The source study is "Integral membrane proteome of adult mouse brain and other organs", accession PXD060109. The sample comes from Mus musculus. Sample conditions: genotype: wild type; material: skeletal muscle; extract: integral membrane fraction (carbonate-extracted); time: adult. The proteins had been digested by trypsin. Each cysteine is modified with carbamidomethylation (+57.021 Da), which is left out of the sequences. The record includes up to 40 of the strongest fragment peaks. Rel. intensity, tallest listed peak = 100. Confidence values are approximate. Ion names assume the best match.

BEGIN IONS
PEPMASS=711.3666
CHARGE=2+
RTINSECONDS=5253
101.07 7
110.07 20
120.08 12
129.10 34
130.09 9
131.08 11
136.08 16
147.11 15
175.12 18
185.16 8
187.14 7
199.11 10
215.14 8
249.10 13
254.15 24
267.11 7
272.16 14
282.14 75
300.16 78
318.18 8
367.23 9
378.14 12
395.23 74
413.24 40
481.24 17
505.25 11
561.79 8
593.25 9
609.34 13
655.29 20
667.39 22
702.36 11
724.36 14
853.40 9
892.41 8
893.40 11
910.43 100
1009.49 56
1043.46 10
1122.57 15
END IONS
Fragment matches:
147.11,y1
318.18,y3
481.24,y4
609.34,y5
724.36,y6
853.40,y7
910.43,y8
1009.49,y9
505.25,y9++
1122.57,y10
561.79,y10++
199.11,b2
300.16,b3
413.24,b4
129.10,y1-H2O
130.09,y1-NH3
892.41,y8-H2O
893.40,y8-NH3
282.14,b3-H2O
395.23,b4-H2O
272.16,a3
702.36,p-H2O++
187.14,int. TL-CO
215.14,int. TL
136.08,immonium Y
Assignment: [Formyl]-IGTLVGEDKYGNK
Assignment confidence: good, 90%
Modified residues: formylation on the N-terminus; Chemical formula: C62H100N16O22; Error: -0.8 ppm; Matched intensity: 77%; Backbone bonds with an ion: 10 of 12